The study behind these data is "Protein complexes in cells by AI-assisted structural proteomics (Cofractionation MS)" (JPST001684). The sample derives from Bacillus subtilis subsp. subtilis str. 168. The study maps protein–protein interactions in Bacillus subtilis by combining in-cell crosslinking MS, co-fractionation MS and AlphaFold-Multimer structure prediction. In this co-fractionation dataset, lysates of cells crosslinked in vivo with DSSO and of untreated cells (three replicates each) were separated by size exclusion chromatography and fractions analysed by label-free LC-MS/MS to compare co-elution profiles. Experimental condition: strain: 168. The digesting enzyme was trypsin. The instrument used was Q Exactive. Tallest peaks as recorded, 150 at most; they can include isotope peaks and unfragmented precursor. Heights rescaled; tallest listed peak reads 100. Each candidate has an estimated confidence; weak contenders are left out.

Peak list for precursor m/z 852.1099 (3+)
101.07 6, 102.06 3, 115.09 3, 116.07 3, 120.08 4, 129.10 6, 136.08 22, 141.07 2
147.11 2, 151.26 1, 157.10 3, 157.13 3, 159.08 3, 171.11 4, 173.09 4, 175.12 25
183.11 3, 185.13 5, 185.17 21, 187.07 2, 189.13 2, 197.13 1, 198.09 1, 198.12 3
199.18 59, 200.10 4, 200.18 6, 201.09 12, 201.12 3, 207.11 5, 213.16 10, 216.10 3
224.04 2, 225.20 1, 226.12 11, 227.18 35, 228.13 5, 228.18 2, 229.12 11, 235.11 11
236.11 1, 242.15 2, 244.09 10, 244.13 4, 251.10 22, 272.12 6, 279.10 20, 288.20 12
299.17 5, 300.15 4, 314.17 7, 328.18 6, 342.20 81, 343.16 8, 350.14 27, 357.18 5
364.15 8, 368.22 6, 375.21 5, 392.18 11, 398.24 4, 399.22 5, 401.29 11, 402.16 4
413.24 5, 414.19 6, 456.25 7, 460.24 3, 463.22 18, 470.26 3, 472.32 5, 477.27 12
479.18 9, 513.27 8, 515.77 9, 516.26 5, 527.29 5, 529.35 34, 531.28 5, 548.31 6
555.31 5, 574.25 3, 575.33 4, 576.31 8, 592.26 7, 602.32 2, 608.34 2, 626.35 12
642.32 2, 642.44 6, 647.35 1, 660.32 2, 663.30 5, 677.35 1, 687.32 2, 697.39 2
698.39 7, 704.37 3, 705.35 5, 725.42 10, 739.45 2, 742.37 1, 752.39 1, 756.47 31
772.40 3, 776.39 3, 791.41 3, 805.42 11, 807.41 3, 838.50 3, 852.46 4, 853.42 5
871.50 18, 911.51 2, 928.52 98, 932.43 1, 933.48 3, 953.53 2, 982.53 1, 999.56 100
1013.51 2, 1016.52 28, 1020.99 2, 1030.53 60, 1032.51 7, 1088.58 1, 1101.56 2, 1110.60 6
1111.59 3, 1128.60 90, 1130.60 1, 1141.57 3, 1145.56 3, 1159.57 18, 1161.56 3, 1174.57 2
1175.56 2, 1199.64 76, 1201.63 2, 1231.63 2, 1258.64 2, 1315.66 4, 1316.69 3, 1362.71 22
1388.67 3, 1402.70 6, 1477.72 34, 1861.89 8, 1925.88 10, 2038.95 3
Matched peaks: nothing assigned
First choice: not identified
Measured neutral mass: 2553.308 Da